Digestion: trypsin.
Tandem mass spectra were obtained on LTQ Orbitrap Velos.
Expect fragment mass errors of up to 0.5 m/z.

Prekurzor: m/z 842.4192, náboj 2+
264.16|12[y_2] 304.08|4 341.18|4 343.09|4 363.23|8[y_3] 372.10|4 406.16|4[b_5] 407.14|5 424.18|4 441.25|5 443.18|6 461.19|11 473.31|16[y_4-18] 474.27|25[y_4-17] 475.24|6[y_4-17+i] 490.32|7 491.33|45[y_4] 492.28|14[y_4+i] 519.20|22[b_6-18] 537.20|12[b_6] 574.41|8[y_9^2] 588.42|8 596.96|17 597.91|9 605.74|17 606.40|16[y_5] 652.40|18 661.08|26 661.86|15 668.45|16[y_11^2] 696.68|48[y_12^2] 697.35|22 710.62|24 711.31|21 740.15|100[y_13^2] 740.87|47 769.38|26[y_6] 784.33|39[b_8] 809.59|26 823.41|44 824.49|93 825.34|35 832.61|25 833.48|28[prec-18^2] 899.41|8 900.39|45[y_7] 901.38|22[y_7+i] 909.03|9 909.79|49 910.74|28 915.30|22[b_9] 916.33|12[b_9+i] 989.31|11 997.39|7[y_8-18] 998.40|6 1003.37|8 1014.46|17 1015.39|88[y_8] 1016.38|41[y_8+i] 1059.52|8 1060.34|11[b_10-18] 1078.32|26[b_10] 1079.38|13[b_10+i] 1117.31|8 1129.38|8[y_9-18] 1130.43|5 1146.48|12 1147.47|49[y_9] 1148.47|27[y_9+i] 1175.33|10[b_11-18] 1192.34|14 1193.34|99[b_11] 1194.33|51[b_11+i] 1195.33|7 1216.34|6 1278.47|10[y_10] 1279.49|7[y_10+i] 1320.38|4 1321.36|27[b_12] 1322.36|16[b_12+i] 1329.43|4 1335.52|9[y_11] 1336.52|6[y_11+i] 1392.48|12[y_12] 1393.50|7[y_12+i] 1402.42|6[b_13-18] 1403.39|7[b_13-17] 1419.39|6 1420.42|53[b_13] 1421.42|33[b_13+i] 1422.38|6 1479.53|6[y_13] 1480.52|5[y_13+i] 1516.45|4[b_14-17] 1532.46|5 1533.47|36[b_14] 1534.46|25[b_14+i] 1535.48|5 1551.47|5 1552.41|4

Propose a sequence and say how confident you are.
GFSGGMK[Label:2H(4)]DMYDQVLK[Label:2H(4)]
How sure: 99%

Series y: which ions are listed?
y2, y3, y4, y5, y6, y7, y8, y9, y10, y11, y12 and y13.